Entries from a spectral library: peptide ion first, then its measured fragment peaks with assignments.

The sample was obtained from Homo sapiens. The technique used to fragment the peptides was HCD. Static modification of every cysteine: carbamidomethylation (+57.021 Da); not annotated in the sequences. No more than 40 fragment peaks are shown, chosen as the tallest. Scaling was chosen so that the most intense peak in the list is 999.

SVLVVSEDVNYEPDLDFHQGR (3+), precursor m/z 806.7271
	120.082, 114 immonium F
	159.114, 340 a2
	185.166, 184 internal-VL-CO
	187.109, 611 b2
	213.161, 157 internal-VL
	216.099, 99
	233.166, 189
	244.167, 212
	255.172, 95
	261.161, 131
	300.194, 772 b3
	332.111, 139 internal-SED
	360.202, 92 y3
	371.268, 92 a4
	379.164, 96
	399.263, 345 b4
	431.179, 137 internal-VSED
	497.258, 88 y4
	506.279, 148
	542.767, 146 y9^2
	644.331, 229 y5
	745.833, 95
	759.359, 98 y6
	789.391, 406
	872.441, 173 y7
	876.425, 607
	906.436, 101
	942.496, 98
	960.932, 163 y16^2
	975.497, 398
	1010.462, 193 y17^2
	1070.561, 102
	1084.524, 999 y9
	1138.560, 275
	1167.559, 116
	1213.568, 241 y10
	1353.652, 163
	1376.634, 138 y11
	1377.655, 95
	1490.677, 142 y12
Certainty: firm, 99%

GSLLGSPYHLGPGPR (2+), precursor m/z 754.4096
	110.072, 79 immonium H
	120.082, 44
	157.098, 49
	171.114, 41 internal-LG
	175.120, 43 y1
	199.182, 51 internal-LL-CO
	227.177, 39 internal-LL
	240.136, 565 b3-H2O
	258.147, 331 b3
	325.190, 49 internal-LGPG
	343.236, 51 a4
	353.221, 40 b4-H2O
	367.212, 46 y7^2
	371.233, 72 b4
	384.190, 75
	426.249, 119 y4
	479.263, 55
	483.271, 442 y5
	487.293, 49
	497.272, 324 y9^2
	540.787, 190 y10^2
	560.290, 65 y11-H2O^2
	569.298, 212 y11^2
	596.356, 245 y6
	616.833, 53 y12-H2O^2
	625.841, 281 y12^2
	682.380, 89 y13^2
	733.418, 177 y7
	745.406, 197 precursor-H2O^2
	884.467, 45 a9
	896.480, 70 y8
	912.467, 67 b9
	993.534, 999 y9
	1025.546, 110 b10
	1037.516, 75
	1080.565, 242 y10
	1119.580, 79 y11-H2O
	1120.576, 89 y11-H2O M+1
	1137.589, 885 y11
	1250.671, 138 y12
Certainty: firm, 99%